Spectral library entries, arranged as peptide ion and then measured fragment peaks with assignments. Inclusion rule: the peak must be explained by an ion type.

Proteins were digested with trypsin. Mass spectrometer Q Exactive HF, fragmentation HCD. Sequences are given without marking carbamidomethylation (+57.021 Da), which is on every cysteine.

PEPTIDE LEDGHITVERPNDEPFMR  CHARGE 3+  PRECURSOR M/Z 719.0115
m/z = 110.071, RelativeIntensity = 343, annotation = imm H; m/z = 120.081, RelativeIntensity = 152, annotation = imm F; m/z = 175.119, RelativeIntensity = 308, annotation = y1; m/z = 215.140, RelativeIntensity = 236, annotation = a2; m/z = 310.113, RelativeIntensity = 283, annotation = int(DGH); m/z = 524.243, RelativeIntensity = 342, annotation = a5; m/z = 550.284, RelativeIntensity = 232, annotation = y4; m/z = 552.239, RelativeIntensity = 296, annotation = b5; m/z = 581.278, RelativeIntensity = 395, annotation = y9(2+); m/z = 599.965, RelativeIntensity = 218, annotation = y15(3+);
m/z = 638.302, RelativeIntensity = 387, annotation = y16(3+); m/z = 679.326, RelativeIntensity = 225, annotation = y5; m/z = 745.855, RelativeIntensity = 999, annotation = y12(2+); m/z = 802.397, RelativeIntensity = 419, annotation = y13(2+); m/z = 899.431, RelativeIntensity = 292, annotation = y15(2+); m/z = 956.945, RelativeIntensity = 329, annotation = y16(2+); m/z = 1005.432, RelativeIntensity = 241, annotation = y8; m/z = 1021.483, RelativeIntensity = 220, annotation = y17(2+)
Conf.: almost certain

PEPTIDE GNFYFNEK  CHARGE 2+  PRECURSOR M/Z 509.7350
m/z = 102.055, RelativeIntensity = 51, annotation = imm E; m/z = 120.081, RelativeIntensity = 895, annotation = imm F; m/z = 129.102, RelativeIntensity = 517, annotation = y1-18; m/z = 130.086, RelativeIntensity = 87, annotation = y1-17; m/z = 136.076, RelativeIntensity = 999, annotation = imm Y; m/z = 144.077, RelativeIntensity = 53, annotation = a2; m/z = 147.113, RelativeIntensity = 199, annotation = y1; m/z = 155.045, RelativeIntensity = 298, annotation = b2-17; m/z = 172.071, RelativeIntensity = 565, annotation = b2; m/z = 258.144, RelativeIntensity = 136, annotation = y2-18;
m/z = 276.155, RelativeIntensity = 170, annotation = y2; m/z = 302.112, RelativeIntensity = 54, annotation = b3-17; m/z = 319.139, RelativeIntensity = 60, annotation = b3; m/z = 373.171, RelativeIntensity = 97, annotation = y3-17; m/z = 390.198, RelativeIntensity = 221, annotation = y3; m/z = 391.160, RelativeIntensity = 75, annotation = int(FNE); m/z = 425.184, RelativeIntensity = 63, annotation = int(NFY); m/z = 520.242, RelativeIntensity = 49, annotation = y4-17; m/z = 537.266, RelativeIntensity = 573, annotation = y4; m/z = 700.330, RelativeIntensity = 310, annotation = y5;
m/z = 847.395, RelativeIntensity = 143, annotation = y6
Conf.: almost certain

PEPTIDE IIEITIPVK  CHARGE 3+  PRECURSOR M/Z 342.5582
m/z = 101.107, RelativeIntensity = 19, annotation = imm K; m/z = 102.055, RelativeIntensity = 34, annotation = imm E; m/z = 129.102, RelativeIntensity = 269, annotation = y1-18; m/z = 130.086, RelativeIntensity = 410, annotation = y1-17; m/z = 147.113, RelativeIntensity = 901, annotation = y1; m/z = 169.133, RelativeIntensity = 999, annotation = int(PV-28); m/z = 172.120, RelativeIntensity = 418, annotation = y3(2+); m/z = 187.144, RelativeIntensity = 76, annotation = int(IT-28); m/z = 197.128, RelativeIntensity = 562, annotation = int(PV); m/z = 199.180, RelativeIntensity = 439, annotation = a2;
m/z = 211.144, RelativeIntensity = 27, annotation = int(IP); m/z = 215.139, RelativeIntensity = 327, annotation = int(IT); m/z = 225.124, RelativeIntensity = 90, annotation = int(IE-18); m/z = 227.175, RelativeIntensity = 483, annotation = b2; m/z = 243.134, RelativeIntensity = 251, annotation = int(IE); m/z = 246.181, RelativeIntensity = 363, annotation = y2; m/z = 310.213, RelativeIntensity = 89, annotation = int(IPV); m/z = 328.223, RelativeIntensity = 58, annotation = a3; m/z = 338.207, RelativeIntensity = 30, annotation = b3-18; m/z = 356.218, RelativeIntensity = 418, annotation = b3;
m/z = 441.306, RelativeIntensity = 31, annotation = a4; m/z = 456.318, RelativeIntensity = 29, annotation = y4; m/z = 457.265, RelativeIntensity = 61, annotation = int(IEIT); m/z = 469.300, RelativeIntensity = 55, annotation = b4; m/z = 542.355, RelativeIntensity = 21, annotation = a5; m/z = 552.334, RelativeIntensity = 29, annotation = b5-18; m/z = 570.349, RelativeIntensity = 19, annotation = b5
Conf.: almost certain

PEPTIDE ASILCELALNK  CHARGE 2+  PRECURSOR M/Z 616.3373
m/z = 129.102, RelativeIntensity = 386, annotation = y1-18; m/z = 130.086, RelativeIntensity = 230, annotation = y1-17; m/z = 131.082, RelativeIntensity = 153, annotation = a2; m/z = 133.043, RelativeIntensity = 178, annotation = imm C(cam); m/z = 141.066, RelativeIntensity = 122, annotation = b2-18; m/z = 147.113, RelativeIntensity = 379, annotation = y1; m/z = 159.076, RelativeIntensity = 185, annotation = b2; m/z = 244.129, RelativeIntensity = 130, annotation = y2-17; m/z = 254.150, RelativeIntensity = 999, annotation = b3-18; m/z = 261.156, RelativeIntensity = 612, annotation = y2;
m/z = 272.160, RelativeIntensity = 326, annotation = b3; m/z = 314.172, RelativeIntensity = 210, annotation = int(ELA); m/z = 374.239, RelativeIntensity = 383, annotation = y3; m/z = 403.164, RelativeIntensity = 408, annotation = int(LCE); m/z = 445.276, RelativeIntensity = 314, annotation = y4; m/z = 474.201, RelativeIntensity = 299, annotation = int(CELA); m/z = 558.363, RelativeIntensity = 113, annotation = y5; m/z = 687.405, RelativeIntensity = 250, annotation = y6; m/z = 847.433, RelativeIntensity = 856, annotation = y7; m/z = 960.519, RelativeIntensity = 497, annotation = y8
Conf.: almost certain

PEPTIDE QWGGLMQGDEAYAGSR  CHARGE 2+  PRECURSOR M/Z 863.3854
m/z = 101.071, RelativeIntensity = 181, annotation = a1; m/z = 104.053, RelativeIntensity = 120, annotation = imm M; m/z = 136.076, RelativeIntensity = 228, annotation = imm Y; m/z = 159.092, RelativeIntensity = 187, annotation = imm W; m/z = 175.119, RelativeIntensity = 196, annotation = y1; m/z = 228.134, RelativeIntensity = 106, annotation = int(GGL); m/z = 287.150, RelativeIntensity = 657, annotation = a2; m/z = 297.134, RelativeIntensity = 267, annotation = b2-18; m/z = 298.115, RelativeIntensity = 183, annotation = b2-17; m/z = 315.145, RelativeIntensity = 177, annotation = b2;
m/z = 319.172, RelativeIntensity = 233, annotation = y3; m/z = 355.139, RelativeIntensity = 431, annotation = b3-17; m/z = 372.167, RelativeIntensity = 94, annotation = b3; m/z = 390.210, RelativeIntensity = 318, annotation = y4; m/z = 411.178, RelativeIntensity = 137, annotation = b4-18; m/z = 412.161, RelativeIntensity = 867, annotation = b4-17; m/z = 524.260, RelativeIntensity = 144, annotation = b5-18; m/z = 525.245, RelativeIntensity = 373, annotation = b5-17; m/z = 553.271, RelativeIntensity = 197, annotation = y5; m/z = 624.312, RelativeIntensity = 218, annotation = y6;
m/z = 753.350, RelativeIntensity = 461, annotation = y7; m/z = 854.379, RelativeIntensity = 748, annotation = precursor-18(2+); m/z = 868.374, RelativeIntensity = 154, annotation = y8; m/z = 925.400, RelativeIntensity = 999, annotation = y9; m/z = 1035.445, RelativeIntensity = 92, annotation = y10-18; m/z = 1036.435, RelativeIntensity = 330, annotation = y10-17; m/z = 1053.459, RelativeIntensity = 703, annotation = y10; m/z = 1184.500, RelativeIntensity = 668, annotation = y11; m/z = 1297.591, RelativeIntensity = 145, annotation = y12; m/z = 1354.610, RelativeIntensity = 145, annotation = y13;
m/z = 1411.625, RelativeIntensity = 794, annotation = y14
Conf.: almost certain